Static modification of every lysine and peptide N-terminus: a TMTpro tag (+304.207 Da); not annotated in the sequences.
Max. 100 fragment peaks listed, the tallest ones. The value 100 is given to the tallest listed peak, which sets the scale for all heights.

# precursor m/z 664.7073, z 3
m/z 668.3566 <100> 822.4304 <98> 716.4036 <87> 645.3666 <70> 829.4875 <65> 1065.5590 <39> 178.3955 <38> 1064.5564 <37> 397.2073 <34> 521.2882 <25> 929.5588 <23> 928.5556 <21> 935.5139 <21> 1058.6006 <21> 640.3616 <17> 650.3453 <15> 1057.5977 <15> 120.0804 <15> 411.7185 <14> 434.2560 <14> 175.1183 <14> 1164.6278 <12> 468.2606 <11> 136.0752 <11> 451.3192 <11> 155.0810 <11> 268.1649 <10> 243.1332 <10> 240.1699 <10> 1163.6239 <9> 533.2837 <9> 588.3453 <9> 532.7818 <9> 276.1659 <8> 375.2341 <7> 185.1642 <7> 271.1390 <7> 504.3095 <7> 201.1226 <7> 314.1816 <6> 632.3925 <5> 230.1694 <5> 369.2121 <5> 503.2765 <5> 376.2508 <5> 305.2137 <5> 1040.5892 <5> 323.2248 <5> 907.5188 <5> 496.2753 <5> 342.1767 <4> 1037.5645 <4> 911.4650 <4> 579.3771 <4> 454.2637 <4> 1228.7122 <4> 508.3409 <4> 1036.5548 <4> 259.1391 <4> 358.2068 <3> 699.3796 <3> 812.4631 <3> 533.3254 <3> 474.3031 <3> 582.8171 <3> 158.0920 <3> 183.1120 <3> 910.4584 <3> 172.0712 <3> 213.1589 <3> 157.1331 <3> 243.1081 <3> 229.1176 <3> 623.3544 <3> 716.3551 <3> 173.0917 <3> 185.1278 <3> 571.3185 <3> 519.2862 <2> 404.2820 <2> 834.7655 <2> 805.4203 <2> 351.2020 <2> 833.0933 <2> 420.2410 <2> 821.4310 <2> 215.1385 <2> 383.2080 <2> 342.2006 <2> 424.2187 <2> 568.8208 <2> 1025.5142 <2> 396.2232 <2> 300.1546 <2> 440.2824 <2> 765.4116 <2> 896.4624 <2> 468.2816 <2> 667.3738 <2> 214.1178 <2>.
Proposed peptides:
- ESFPGLEVIAGNVVTR - very high, 99%
Mods: only the fixed ones
Chemical formula: C83[13C]7H147N21[15N]2O27
Monoisotopic mass: 1991.1012 Da
Mass error: -0.6 ppm
Intensity explained: 78%
Bonds covered: 15 of 15
Protein match: Inosine-5'-monophosphate dehydrogenase 2 (IMD2, P38697)
Residues: 296-311
Species: Saccharomyces cerevisiae
Residues the ladder does not order: none
Marked peaks: [(668.3566, "b(3)+"), (822.4304, "b(5)+"), (716.4036, "y(7)+"), (645.3666, "y(6)+"), (829.4875, "y(8)+"), (1065.5590, "b(7)+ iso1"), (1064.5564, "b(7)+"), (397.2073, "internal-PGLE"), (521.2882, "b(2)+"), (929.5588, "y(9)+ iso1"), (928.5556, "y(9)+"), (935.5139, "b(6)+"), (640.3616, "a(3)+"), (650.3453, "b(3)-H2O+"), (1057.5977, "y(10)+"), (120.0804, "F immonium"), (434.2560, "b(1)+"), (175.1183, "y(1)+"), (1164.6278, "b(8)+ iso1"), (155.0810, "internal-PG"), (268.1649, "internal-PGL"), (243.1332, "internal-LE"), (1163.6239, "b(8)+"), (588.3453, "y(5)+"), (276.1659, "y(2)+"), (375.2341, "y(3)+"), (185.1642, "internal-VI-CO"), (271.1390, "internal-GNV"), (201.1226, "internal-VT"), (314.1816, "y(6)-H2O++"), (503.2765, "b(2)-H2O+"), (305.2137, "tag ion"), (907.5188, "a(6)+"), (496.2753, "internal-PGLEV"), (342.1767, "internal-AGNV"), (1037.5645, "a(7)+ iso1"), (1036.5548, "a(7)+"), (259.1391, "y(2)-NH3+"), (358.2068, "y(3)-NH3+"), (699.3796, "y(7)-NH3+"), (812.4631, "y(8)-NH3+"), (474.3031, "y(4)+"), (158.0920, "y(1)-NH3+"), (183.1120, "internal-VT-H2O"), (172.0712, "internal-GN"), (213.1589, "internal-VI"), (157.1331, "internal-IA-CO"), (243.1081, "internal-AGN"), (229.1176, "internal-EV"), (185.1278, "internal-IA"), (571.3185, "y(5)-NH3+"), (215.1385, "internal-LE-CO"), (342.2006, "internal-LEV"), (300.1546, "internal-GLE"), (765.4116, "b(4)+"), (214.1178, "internal-NV")]

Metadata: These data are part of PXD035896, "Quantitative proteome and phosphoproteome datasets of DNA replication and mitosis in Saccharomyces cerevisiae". The sample under study is from Saccharomyces cerevisiae. The sample was digested using trypsin. Peptide fragmentation: HCD.